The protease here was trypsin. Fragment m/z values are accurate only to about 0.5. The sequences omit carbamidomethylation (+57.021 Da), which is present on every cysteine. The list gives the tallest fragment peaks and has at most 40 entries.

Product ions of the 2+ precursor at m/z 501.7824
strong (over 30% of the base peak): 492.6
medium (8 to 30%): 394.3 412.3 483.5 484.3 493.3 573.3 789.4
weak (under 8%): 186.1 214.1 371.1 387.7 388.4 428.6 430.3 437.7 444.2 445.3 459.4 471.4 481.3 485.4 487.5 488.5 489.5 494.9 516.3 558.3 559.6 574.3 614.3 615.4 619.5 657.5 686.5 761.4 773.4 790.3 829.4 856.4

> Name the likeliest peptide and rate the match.
GATSIGAGIQK [99%]

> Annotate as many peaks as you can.
y3 at 388.4; b5-H2O at 412.3; b5 at 430.3; y4 at 445.3; p-H2O++ at 492.6; y5 at 516.3; b7 at 558.3; y6 at 573.3; y6 isotope at 574.3; b8 at 615.4; y7 at 686.5; y8 at 773.4

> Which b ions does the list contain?
b5, b7 and b8.

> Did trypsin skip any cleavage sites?
Missed cleavages: none.